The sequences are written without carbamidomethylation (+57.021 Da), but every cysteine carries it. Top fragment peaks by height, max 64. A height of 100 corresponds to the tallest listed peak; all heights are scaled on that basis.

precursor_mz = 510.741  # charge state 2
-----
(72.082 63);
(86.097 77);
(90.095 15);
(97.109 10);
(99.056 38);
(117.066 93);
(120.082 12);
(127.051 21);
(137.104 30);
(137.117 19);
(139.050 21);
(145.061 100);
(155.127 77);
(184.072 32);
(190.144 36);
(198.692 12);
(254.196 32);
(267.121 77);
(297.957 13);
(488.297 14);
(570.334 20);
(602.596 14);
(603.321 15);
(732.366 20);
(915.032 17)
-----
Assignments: {"72.082": "imm(V)", "117.066": "a2+", "120.082": "imm(F)", "127.051": "b2-H2O+", "137.117": "y1-H2O+", "145.061": "b2+", "155.127": "y1+", "184.072": "b3-H2O+", "254.196": "y2+", "488.297": "y4+", "603.321": "y5+", "732.366": "y6+"}
Peptide call: GSGSEDSFVK[Label:13C(6)15N(2)]
Chance of being right: 99%
Lower-ranked matches: -
Calculated mass: 1019.4651 Da
Order not shown by the fragments: G1-S2, G3-S4, S7-F8

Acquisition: Digestion was done with trypsin. What were the spectra measured on? Q Exactive Plus. Processing: isotope clusters collapsed and converted to charge 1; other peaks left as measured.